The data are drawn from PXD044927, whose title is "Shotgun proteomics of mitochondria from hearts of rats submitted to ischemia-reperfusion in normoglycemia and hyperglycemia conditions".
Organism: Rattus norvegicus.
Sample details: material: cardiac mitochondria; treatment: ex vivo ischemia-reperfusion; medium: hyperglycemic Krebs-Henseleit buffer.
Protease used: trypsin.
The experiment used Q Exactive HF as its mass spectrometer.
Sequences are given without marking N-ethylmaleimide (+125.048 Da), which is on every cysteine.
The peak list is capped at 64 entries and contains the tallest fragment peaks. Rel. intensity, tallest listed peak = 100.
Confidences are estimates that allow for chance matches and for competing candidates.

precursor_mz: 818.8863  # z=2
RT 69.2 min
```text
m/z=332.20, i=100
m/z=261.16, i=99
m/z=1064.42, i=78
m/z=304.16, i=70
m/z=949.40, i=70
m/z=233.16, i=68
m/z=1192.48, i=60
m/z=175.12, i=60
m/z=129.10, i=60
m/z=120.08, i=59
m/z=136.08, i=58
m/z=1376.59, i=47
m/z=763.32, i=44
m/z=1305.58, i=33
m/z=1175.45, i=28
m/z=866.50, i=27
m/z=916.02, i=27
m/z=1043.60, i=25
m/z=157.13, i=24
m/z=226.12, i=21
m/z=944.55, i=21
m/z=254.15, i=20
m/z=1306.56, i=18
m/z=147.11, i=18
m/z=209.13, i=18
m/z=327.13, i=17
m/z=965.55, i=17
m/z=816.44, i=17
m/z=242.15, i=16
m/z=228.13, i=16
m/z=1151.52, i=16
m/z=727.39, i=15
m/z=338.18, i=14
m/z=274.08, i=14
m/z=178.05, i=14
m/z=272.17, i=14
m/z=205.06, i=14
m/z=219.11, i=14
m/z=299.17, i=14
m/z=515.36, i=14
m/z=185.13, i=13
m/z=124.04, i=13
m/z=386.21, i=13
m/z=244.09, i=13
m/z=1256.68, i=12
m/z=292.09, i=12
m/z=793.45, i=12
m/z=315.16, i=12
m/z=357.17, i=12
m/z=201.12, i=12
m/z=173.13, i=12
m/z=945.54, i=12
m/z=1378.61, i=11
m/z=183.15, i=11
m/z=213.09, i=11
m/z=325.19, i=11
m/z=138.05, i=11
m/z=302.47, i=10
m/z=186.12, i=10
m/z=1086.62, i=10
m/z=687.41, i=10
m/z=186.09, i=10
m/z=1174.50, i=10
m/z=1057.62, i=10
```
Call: IFALQDWSQEDER - 99%
Molecular formula: C72H105N19O25 | Monoisotopic mass: 1635.7529 Da | Error: +3.1 ppm | Cleavages seen: 8 of 12 | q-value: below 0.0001 | Protein match: Succinate--CoA ligase [ADP-forming] subunit beta, mitochondrial (Sucla2, A0A8I6A1U8) | Taxon: Rattus norvegicus | Observed mass: 1635.758 Da
Peak identities: y1 at 175.12, y2 at 304.16, y6 at 763.32, y7 at 949.40, y8 at 1064.42, y9 at 1192.48, y11 at 1376.59, b2 at 261.16, b3 at 332.20, y9-NH3 at 1175.45, a2 at 233.16, internal AL-CO at 157.13, internal AL at 185.13, internal FA at 219.11, internal LQ at 242.15, internal QD at 244.09, internal LQD at 357.17, immonium F at 120.08